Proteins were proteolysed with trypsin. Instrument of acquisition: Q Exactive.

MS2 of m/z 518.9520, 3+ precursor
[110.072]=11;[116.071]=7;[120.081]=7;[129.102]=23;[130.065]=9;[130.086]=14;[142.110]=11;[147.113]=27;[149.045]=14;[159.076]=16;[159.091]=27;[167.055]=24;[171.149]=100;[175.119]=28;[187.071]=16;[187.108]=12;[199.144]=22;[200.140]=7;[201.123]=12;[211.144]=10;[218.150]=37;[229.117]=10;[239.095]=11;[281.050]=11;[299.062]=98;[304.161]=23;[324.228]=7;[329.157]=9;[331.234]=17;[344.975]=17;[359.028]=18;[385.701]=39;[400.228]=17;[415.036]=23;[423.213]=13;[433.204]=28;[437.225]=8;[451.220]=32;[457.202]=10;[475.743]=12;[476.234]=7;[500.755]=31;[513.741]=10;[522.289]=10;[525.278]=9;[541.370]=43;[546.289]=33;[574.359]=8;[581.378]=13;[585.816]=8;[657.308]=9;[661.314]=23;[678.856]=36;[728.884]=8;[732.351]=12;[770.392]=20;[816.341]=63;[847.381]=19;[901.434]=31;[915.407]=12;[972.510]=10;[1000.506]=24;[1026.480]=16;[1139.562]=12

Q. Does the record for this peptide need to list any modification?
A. The answer is no.

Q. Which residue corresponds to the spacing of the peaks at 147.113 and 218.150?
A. The spacing comes out at 71.037. That corresponds to alanine (A), residue mass 71.037.

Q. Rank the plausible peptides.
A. VVWGRDWDPLLAK
Match confidence: 99%

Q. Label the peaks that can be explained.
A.
129.102  y1-H2O+
130.086  y1-NH3+
147.113  y1+
159.091  Imm-W
171.149  a2+
199.144  b2+
200.140  y2-H2O+
201.123  y2-NH3+
218.150  y2+
324.228  internal PLL
329.157  internal GRD
331.234  y3+
541.370  y5+
585.816  y10++
678.856  y11++